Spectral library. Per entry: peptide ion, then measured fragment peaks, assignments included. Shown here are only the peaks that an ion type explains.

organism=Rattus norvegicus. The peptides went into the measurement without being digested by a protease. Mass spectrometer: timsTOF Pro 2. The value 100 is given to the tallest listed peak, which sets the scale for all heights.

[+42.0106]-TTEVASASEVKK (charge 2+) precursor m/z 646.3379
227.106 4 (b2-H2O) / 275.207 4 (y2) / 330.157 3 (internal TEV) / 356.137 18 (b3-H2O) / 374.149 12 (b3) / 374.267 2 (y3) / 445.224 2 (a4) / 473.217 16 (b4) /
515.771 2 (y10-NH3++) / 524.283 4 (y10++) / 526.265 3 (b5-H2O) / 544.253 14 (b5) / 564.284 2 (b11-H2O++) / 574.804 12 (y11++) / 590.345 13 (y5) / 631.293 5 (b6) /
637.342 4 (prec-H2O++) / 637.836 8 (prec-NH3++) / 661.375 6 (y6) / 684.287 2 (b7-H2O) / 702.305 13 (b7) / 748.417 38 (y7) / 789.362 4 (b8) / 801.434 7 (y8-H2O) /
819.450 100 (y8) / 900.473 5 (y9-H2O) / 918.516 40 (y9) / 1047.567 10 (y10) / 1291.665 98 (prec)
Estimated confidence: 0.99